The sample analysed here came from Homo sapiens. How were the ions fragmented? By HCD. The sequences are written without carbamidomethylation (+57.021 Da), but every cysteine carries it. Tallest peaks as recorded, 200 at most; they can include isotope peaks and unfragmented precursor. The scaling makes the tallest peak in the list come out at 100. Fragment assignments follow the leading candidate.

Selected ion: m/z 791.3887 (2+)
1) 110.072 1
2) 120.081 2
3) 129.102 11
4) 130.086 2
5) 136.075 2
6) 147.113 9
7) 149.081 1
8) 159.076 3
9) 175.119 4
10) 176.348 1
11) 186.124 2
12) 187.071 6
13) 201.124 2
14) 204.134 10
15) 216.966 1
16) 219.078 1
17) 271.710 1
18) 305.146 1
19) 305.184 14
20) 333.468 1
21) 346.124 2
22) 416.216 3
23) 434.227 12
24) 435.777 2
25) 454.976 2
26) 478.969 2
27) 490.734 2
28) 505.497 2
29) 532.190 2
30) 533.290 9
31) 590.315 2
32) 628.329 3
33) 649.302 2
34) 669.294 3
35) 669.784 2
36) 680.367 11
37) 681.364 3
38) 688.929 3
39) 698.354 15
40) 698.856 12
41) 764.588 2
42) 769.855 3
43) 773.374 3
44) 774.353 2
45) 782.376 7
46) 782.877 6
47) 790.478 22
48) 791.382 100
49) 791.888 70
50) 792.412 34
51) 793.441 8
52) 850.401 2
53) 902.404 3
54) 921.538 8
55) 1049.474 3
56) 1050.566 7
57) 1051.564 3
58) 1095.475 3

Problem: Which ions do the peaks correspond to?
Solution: 147.113: y1, 204.134: y2, 305.184: y3, 434.227: y4, 533.290: y5, 680.367: y6, 793.441: y7, 921.538: y8, 1050.566: y9, 590.315: y10(2+), 698.354: y12(2+), 187.071: b2, 532.190: b5, 902.404: b8, 1049.474: b9, 129.102: y1-18, 130.086: y1-17, 186.124: y2-18, 416.216: y4-18, 159.076: a2, 782.376: p-18(2+), 791.382: p(2+), 346.124: internal-ETD, 120.081: imm. F, 698.856: y12(2+) 13C, 782.877: p-18(2+) 13C, 791.888: p(2+) 13C, 1051.564: y9 13C

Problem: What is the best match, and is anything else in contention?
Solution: {"GETDEEKLFVETGK": "99%"}

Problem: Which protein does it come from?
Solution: Small ribosomal subunit protein mS23 (MRPS23, Q9Y3D9), residues 110 to 123.

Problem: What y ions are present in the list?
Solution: y1, y2, y3, y4, y5, y6, y7, y8, y9, y10 and y12.

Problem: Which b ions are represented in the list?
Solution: b2, b5, b8 and b9.

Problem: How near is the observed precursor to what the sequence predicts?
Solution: The computed m/z is 791.3858; the error is therefore +3.7 ppm.